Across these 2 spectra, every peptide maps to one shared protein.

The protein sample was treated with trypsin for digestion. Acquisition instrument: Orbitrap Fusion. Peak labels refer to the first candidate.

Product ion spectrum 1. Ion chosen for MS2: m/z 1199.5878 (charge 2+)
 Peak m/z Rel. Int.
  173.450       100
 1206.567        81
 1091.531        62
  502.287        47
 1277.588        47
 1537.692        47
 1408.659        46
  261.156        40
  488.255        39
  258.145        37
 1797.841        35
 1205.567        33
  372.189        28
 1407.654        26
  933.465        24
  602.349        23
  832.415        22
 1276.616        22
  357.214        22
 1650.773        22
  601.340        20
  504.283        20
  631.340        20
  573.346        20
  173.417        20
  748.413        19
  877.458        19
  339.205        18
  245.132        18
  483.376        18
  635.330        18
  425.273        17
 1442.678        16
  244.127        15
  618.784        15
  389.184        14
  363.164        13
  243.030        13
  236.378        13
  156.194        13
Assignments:
y2	261.156
y5	631.340
y7	832.415
y8	933.465
y10	1091.531
y11	1206.567
y12	1277.588
y13	1408.659
y14	1537.692
y15	1650.773
y16	1797.841
b2	245.132
b4	389.184
b6	601.340
b7	748.413
y2-NH3	244.127
y3-NH3	372.189
a6	573.346
int(ISG)	258.145
int(SGLV)	357.214
Sequences that fit: {"MISGLVFLEMAN[Deamidated]GTTSNEIQNK": "95%"}

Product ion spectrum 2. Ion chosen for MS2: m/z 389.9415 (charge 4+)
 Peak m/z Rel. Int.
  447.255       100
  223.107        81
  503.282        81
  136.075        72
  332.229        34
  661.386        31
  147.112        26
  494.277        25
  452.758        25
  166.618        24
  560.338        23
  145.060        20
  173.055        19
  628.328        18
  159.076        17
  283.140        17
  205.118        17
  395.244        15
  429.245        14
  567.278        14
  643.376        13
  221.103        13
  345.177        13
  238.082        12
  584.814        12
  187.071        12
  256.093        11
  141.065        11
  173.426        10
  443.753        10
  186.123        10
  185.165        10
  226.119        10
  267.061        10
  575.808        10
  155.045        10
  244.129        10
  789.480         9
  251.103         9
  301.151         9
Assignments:
y1	147.112
y3	332.229
y3++	166.618
y4	447.255
y5	560.338
y6	661.386
y7	789.480
y7++	395.244
y8++	452.758
y9++	503.282
y10++	584.814
y11++	628.328
b2	173.055
y4-H2O	429.245
y6-H2O	643.376
y8-H2O++	443.753
y9-H2O++	494.277
y10-H2O++	575.808
b2-H2O	155.045
a2	145.060
int(GE-CO)	159.076
int(GK)	186.123
int(GE)	187.071
int(SY-CO)	223.107
int(DK)	244.129
int(SY)	251.103
int(N[Deamidated]GK)	301.151
int(TDK)	345.177
immonium Y	136.075
Sequences that fit: {"DGESYTDKTIN[Deamidated]GKK": "99%"}

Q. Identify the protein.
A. Cell wall-binding repeat protein (CLOSTASPAR_06705, C0DBP8, [Clostridium] asparagiforme).

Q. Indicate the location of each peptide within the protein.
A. DGESYTDKTINGKK (181-194), MISGLVFLEMANGTTSNEIQNK (294-315).

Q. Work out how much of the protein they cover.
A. Covered residues: 36/501 (7%).